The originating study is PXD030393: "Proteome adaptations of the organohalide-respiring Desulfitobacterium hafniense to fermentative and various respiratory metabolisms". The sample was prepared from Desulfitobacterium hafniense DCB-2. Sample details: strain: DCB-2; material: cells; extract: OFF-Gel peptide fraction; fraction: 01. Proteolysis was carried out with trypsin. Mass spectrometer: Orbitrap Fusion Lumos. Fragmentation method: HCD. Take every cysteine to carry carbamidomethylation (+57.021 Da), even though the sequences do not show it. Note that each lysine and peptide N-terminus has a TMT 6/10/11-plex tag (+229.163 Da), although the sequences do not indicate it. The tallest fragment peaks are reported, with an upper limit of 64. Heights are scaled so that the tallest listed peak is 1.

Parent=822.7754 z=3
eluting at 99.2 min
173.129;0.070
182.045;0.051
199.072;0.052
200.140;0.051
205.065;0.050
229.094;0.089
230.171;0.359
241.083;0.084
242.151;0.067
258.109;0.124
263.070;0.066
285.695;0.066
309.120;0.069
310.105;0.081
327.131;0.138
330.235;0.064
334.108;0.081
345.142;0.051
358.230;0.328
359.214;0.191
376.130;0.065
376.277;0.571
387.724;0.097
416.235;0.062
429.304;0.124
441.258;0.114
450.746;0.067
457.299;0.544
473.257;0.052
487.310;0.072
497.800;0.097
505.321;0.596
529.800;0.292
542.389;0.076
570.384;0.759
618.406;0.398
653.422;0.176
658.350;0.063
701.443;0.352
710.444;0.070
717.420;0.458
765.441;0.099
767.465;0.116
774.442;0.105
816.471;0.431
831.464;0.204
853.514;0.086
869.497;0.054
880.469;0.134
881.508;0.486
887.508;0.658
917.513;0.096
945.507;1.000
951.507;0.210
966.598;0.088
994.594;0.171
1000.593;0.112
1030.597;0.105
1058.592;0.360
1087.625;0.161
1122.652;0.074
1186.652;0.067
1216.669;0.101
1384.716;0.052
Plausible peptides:
1. QVLM[Oxidation]GGNIQESIADM[Oxidation]LEK | 0.99
Modified residues: oxidation on M4 and oxidation on M15
Chemical formula: C99[13C]8H182N24[15N]2O35S2
Calculated mass: 2465.2911 Da
Precursor mass error: +5.4 ppm
Matched intensity: 85%
Backbone bonds with an ion: 15 of 17
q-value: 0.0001
Protein: Protein translocase subunit SecA (secA, Q24MT3)
Residues: 615-632
Precursor neutral mass: 2465.304 Da
Residues the ladder does not order: E10-I12
Ions assigned:
945.507 b7
570.384 b3
887.508 y6-CH4SO
505.321 y2
376.277 y1
457.299 b2
881.508 b7-CH4SO
717.420 b4
816.471 y5-CH4SO
618.406 y3
1058.592 b8
230.171 whole tag
701.443 y4-CH4SO
358.230 b1
951.507 y6
831.464 b6
653.422 b4-CH4SO
994.594 b8-CH4SO
1087.625 y8-CH4SO
327.131 internal QES-H2O
880.469 y5
258.109 internal QE
429.304 a2
767.465 b6-CH4SO
1000.593 y7-CH4SO
1030.597 a8
774.442 b5
1216.669 y9-CH4SO
765.441 y4
917.513 a7
229.094 internal GGN
334.108 internal ADM[Oxidation]
542.389 a3
1122.652 b9-CH4SO
487.310 y2-H2O
710.444 b5-CH4SO
1186.652 b9
242.151 internal IQ
263.070 internal DM[Oxidation]
376.130 internal M[Oxidation]GGN
330.235 a1
1384.716 b11-H2O
345.142 internal QES
205.065 internal M[Oxidation]G